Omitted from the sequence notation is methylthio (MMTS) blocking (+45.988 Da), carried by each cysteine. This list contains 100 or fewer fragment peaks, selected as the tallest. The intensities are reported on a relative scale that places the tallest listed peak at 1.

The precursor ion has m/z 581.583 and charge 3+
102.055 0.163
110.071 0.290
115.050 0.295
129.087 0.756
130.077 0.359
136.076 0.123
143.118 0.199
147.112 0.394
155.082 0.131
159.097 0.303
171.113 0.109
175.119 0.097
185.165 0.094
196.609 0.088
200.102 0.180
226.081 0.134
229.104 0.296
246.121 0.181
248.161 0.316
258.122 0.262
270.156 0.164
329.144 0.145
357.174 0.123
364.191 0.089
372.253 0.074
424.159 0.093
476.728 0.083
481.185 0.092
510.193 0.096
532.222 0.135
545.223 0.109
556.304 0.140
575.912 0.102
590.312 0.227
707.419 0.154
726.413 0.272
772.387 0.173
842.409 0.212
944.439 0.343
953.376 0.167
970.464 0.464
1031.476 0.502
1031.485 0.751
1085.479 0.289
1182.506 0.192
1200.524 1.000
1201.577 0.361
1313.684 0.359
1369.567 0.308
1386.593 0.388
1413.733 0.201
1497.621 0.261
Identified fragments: E immonium 102.06 | H immonium 110.07 | b2 115.05 | y1 147.11 | y2 248.16 | y6++ 364.19 | y9-H2O++ 476.73 | parent-NH3+++ 575.91 | y5 590.31 | y7 842.41 | y9 970.46 | y10 1085.48 | y11-H2O 1182.51 | y11 1200.52 | y12-NH3 1369.57 | y12 1386.59 | y13-NH3 1497.62
Call: GGNQWDDGADHENVTK
Reliability: 99%
Also possible: none found
Molecular formula: C71H103N23O29
Matched intensity: 40%

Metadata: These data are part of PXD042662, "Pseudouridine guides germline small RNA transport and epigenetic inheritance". Origin (species): Arabidopsis thaliana. Proteins were cut into peptides with trypsin. The instrument in this experiment was Orbitrap Exploris 480.